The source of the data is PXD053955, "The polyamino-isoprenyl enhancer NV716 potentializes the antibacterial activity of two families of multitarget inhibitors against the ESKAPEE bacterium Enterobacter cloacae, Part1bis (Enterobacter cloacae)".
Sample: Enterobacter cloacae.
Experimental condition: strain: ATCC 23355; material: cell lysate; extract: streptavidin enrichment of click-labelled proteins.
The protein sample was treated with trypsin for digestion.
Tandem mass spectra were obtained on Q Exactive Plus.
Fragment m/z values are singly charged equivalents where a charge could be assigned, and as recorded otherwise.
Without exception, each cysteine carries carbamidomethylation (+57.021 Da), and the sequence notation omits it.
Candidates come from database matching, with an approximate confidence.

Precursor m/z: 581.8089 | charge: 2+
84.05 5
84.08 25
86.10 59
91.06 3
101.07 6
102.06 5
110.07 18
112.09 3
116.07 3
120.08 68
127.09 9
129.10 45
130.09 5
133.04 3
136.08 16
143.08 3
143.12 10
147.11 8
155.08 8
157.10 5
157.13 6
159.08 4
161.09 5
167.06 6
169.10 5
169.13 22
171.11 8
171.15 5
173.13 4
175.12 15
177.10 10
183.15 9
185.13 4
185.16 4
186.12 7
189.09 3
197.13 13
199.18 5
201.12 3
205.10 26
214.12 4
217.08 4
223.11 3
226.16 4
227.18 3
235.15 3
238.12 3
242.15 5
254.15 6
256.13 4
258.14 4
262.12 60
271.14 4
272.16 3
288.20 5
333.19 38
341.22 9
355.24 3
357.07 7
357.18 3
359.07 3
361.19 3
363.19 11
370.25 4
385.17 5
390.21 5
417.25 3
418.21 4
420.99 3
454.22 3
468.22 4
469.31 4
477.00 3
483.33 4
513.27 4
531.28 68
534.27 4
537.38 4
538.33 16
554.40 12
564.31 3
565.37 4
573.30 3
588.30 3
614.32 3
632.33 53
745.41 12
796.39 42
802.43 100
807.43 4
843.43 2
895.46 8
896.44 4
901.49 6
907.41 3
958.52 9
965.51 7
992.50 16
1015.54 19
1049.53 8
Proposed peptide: FGGVGITPASEK
Assignment confidence: almost certain
Mods: none; Formula: C52H83N13O17; Backbone bonds with an ion: 9 of 11; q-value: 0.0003; Residues whose order the peaks leave open: P8-A9, S10-E11
Labelled peaks: 147.11 is y(1), 363.19 is y(3), 531.28 is y(5), 632.33 is y(6), 745.41 is y(7), 802.43 is y(8), 901.49 is y(9), 958.52 is y(10), 1015.54 is y(11), 205.10 is b(2), 262.12 is b(3), 361.19 is b(4), 418.21 is b(5), 129.10 is y(1)-H2O, 130.09 is y(1)-NH3, 258.14 is y(2)-H2O, 513.27 is y(5)-H2O, 177.10 is a(2), 333.19 is a(4), 390.21 is a(5), 573.30 is prec-NH3++, 143.12 is int. GI-CO, 157.10 is int. GV, 159.08 is int. AS, 169.10 is int. PA, 171.11 is int. GI, 189.09 is int. SE-CO, 214.12 is int. GGV, 217.08 is int. SE, 238.12 is int. PAS-H2O, 254.15 is int. GIT-H2O, 256.13 is int. PAS, 271.14 is int. GGVG, 272.16 is int. GIT, 357.18 is int. TPAS, 385.17 is int. PASE, 84.05 is imm E-H2O, 84.08 is imm K-NH3, 86.10 is imm L/I, 102.06 is imm E, 120.08 is imm F